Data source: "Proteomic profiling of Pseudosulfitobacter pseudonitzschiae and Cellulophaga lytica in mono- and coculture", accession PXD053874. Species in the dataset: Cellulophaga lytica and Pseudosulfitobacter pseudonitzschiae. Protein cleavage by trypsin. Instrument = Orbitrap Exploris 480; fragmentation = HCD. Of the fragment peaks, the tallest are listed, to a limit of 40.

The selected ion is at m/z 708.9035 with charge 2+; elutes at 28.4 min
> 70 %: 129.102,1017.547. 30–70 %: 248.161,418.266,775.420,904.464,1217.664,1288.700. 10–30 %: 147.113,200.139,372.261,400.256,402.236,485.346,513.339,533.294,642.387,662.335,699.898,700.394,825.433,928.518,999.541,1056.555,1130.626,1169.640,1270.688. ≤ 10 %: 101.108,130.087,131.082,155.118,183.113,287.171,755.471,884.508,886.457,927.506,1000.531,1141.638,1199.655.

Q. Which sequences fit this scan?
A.
#1 KASILELEDGITK [0.99]

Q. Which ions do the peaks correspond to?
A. y1 = 147.113; y2 = 248.161; y4 = 418.266; y5 = 533.294; y6 = 662.335; y7 = 775.420; y8 = 904.464; y9 = 1017.547; y10 = 1130.626; y11 = 1217.664; y12 = 1288.700; b2 = 200.139; b3 = 287.171; b4 = 400.256; b5 = 513.339; b6 = 642.387; b7 = 755.471; b8 = 884.508; b9 = 999.541; b10 = 1056.555; b11 = 1169.640; b12 = 1270.688; y1-18 = 129.102; y1-17 = 130.087; y8-18 = 886.457; y11-18 = 1199.655; b2-17 = 183.113; a1 = 101.108; a4 = 372.261; a5 = 485.346; p-18^2 = 699.898; p-17^2 = 700.394

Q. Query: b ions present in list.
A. b2, b3, b4, b5, b6, b7, b8, b9, b10, b11 and b12.

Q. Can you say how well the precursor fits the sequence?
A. That is an error of +3.7 ppm, since the calculated m/z is 708.9009.

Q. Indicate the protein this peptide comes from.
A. Imidazolonepropionase (Celly_0854, F0RCZ9, Cellulophaga lytica), residues 129 to 141.